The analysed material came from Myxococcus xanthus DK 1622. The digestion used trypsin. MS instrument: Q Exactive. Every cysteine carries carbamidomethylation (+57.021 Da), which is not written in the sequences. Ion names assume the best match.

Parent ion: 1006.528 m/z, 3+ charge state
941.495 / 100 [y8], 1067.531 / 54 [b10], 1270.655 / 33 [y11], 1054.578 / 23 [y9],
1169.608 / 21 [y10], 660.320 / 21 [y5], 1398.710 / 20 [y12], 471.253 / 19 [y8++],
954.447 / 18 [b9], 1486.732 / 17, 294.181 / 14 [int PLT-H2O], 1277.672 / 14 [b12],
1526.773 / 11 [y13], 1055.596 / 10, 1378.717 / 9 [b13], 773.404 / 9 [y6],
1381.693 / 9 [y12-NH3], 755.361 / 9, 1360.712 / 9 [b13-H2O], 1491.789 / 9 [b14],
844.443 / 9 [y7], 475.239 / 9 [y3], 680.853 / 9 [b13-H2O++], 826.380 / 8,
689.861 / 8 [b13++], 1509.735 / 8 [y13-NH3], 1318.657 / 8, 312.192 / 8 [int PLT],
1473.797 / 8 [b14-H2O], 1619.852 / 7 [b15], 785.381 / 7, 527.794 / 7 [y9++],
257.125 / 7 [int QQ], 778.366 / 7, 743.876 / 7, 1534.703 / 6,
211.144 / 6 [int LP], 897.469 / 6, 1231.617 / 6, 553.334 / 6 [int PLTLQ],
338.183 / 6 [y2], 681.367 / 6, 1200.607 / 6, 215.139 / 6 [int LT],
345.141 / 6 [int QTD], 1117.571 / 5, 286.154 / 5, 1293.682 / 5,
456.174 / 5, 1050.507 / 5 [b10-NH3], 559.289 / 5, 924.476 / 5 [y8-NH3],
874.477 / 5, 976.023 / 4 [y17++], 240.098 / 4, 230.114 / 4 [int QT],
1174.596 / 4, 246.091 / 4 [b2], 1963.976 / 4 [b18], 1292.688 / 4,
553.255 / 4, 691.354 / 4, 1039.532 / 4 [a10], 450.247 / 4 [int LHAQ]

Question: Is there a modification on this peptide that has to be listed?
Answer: No modification to report.

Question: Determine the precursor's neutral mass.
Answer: 3016.562 Da; that is (m/z − 1.00728) times 3.

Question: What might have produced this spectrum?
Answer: MNTSALHAQLPLTLQQTDLPALGQHYR
Estimated confidence: 0.99

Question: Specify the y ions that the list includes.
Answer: y2, y3, y5, y6, y7, y8, y9, y10, y11, y12, y13 and y17.

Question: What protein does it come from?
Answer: Phosphoribosylaminoimidazole-succinocarboxamide synthase (purC, Q1DAL4), residues 1 to 27.

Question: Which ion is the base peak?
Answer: m/z 941.495 is identified as y8, representing the last 8 residues (PALGQHYR), charge 1+.

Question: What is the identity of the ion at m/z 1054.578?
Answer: The identity of the m/z 1054.578 peak is y9: the last 9 residues (LPALGQHYR), charge 1+.